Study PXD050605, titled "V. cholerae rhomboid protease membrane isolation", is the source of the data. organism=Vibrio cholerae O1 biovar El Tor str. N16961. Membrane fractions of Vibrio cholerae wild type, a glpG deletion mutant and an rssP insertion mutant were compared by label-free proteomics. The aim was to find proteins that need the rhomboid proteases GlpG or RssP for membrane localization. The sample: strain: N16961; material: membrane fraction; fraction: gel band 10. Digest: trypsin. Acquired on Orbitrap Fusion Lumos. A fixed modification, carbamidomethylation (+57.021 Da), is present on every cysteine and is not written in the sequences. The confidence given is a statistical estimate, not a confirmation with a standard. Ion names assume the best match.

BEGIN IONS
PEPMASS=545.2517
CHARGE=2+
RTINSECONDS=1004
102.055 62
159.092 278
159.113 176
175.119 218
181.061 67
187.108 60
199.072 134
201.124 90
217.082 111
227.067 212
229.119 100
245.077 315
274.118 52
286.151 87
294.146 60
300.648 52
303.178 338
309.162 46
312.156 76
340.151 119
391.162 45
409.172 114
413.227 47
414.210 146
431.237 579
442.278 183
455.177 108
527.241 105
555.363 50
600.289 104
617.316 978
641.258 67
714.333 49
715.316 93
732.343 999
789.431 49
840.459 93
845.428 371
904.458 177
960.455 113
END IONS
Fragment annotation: 175.119: y1, 303.178: y2, 431.237: y3, 617.316: y4, 309.162: y4 2+, 732.343: y5, 845.428: y6, 960.455: y7, 245.077: b2, 286.151: y2-NH3, 413.227: y3-H2O, 414.210: y3-NH3, 600.289: y4-NH3, 300.648: y4-NH3 2+, 714.333: y5-H2O, 715.316: y5-NH3, 227.067: b2-H2O, 340.151: b3-H2O, 455.177: b4-H2O, 641.258: b5-H2O, 102.055: a1, 217.082: a2, 201.124: DL-CO internal, 229.119: DL internal, 159.092: immonium W
Proposed peptide: EDLDWQQR
Estimated probability: 0.99
Modified residues: none
Chemical formula: C46H68N14O17
Calculated mass: 1088.4887 Da
Error: +0.1 ppm
Share of listed intensity explained: 80%
Bonds covered: 7 of 7
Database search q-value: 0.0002
Protein's organism: Vibrio cholerae
Likely interfering peptide: SVDSM[+15.9949]IPIGR/2 at m/z 545.78, with 187.108: b2, 442.278: y4, 555.363: y5, 789.431: y7, 904.458: y8